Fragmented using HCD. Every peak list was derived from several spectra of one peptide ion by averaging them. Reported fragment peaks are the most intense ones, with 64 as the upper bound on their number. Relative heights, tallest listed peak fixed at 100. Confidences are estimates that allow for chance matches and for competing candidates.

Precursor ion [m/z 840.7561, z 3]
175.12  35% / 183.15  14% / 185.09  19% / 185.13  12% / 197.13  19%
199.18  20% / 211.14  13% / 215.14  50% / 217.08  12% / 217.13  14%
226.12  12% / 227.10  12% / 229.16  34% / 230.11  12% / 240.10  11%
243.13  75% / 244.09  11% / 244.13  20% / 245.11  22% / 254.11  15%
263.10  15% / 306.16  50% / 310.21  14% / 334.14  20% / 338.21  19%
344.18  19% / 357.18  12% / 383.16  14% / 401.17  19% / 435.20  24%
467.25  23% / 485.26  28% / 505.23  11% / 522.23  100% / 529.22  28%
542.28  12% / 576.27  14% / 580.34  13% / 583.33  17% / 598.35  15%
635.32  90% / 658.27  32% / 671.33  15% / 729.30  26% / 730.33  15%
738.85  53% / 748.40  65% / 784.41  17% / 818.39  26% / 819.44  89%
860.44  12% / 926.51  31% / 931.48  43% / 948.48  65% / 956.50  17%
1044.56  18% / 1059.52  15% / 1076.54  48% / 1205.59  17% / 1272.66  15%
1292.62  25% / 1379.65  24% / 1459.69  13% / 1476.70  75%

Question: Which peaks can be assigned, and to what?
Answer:
mz,ion
175.12,y1 +R
306.16,y2 +M
435.20,y3 +E
522.23,y4 +S
635.32,y5 +L
748.40,y6 +L
819.44,y7 +A
948.48,y8 +E
1076.54,y9 +Q
1205.59,y10 +E
1292.62,y11 +S
1379.65,y12 +S
1476.70,y13 +P
738.85,y13++
243.13,b2 +EL
485.26,b4 +IE
598.35,b5 +L
860.44,b7 +FD
931.48,b8 +A
1044.56,b9 +L
1059.52,y9-NH3
1459.69,y13-NH3
338.21,b3-H2O
467.25,b4-H2O
580.34,b5-H2O
215.14,a2
183.15,internal-LP-CO
185.09,internal-PS
185.13,internal-AL
211.14,internal-LP
217.08,internal-SE
263.10,internal-FD
334.14,internal-FDA
401.17,internal-PSSE
505.23,internal-ELFD
529.22,internal-PSSEQ
658.27,internal-PSSEQE

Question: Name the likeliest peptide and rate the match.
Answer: ELIELFDALPSSEQEALLSEMR
Estimated probability: 0.99

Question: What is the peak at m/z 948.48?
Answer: m/z 948.48 = y8; the last 8 residues (EALLSEMR), charge 1+.

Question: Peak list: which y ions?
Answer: y1, y2, y3, y4, y5, y6, y7, y8, y9, y10, y11, y12 and y13.